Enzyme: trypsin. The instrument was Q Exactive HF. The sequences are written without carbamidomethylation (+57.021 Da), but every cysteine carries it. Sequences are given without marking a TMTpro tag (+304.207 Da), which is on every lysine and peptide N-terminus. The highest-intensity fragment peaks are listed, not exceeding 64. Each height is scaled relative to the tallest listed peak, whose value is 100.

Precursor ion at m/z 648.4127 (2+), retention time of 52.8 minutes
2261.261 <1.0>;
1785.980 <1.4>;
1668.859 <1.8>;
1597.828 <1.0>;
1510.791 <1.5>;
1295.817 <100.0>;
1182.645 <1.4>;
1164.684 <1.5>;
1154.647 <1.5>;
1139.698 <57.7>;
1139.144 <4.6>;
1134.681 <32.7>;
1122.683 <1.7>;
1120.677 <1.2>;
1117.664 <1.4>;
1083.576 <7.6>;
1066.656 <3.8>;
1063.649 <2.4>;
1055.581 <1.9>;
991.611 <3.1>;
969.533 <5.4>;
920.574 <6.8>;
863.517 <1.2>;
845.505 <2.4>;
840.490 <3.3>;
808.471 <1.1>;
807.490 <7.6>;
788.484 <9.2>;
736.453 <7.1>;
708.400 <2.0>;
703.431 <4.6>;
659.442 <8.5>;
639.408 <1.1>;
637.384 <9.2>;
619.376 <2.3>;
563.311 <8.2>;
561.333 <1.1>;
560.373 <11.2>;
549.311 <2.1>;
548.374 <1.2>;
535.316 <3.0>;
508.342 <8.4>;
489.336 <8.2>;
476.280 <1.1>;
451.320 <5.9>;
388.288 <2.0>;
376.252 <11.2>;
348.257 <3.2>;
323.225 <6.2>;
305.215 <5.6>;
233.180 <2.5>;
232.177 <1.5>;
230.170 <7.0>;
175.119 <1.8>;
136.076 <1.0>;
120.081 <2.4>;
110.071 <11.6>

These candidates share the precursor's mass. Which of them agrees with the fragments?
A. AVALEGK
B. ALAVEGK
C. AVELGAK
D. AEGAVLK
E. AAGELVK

It is B, ALAVEGK.

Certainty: 0.99
Matched peaks: 305.215: tag ion | 348.257: a1 | 376.252: b1 | 451.320: y1 | 489.336: b2 | 508.342: y2 | 560.373: b3 | 619.376: y3-H2O | 637.384: y3 | 639.408: p-H2O(2+) | 659.442: b4 | 736.453: y4 | 788.484: b5 | 807.490: y5 | 845.505: b6 | 920.574: y6 | 1295.817: p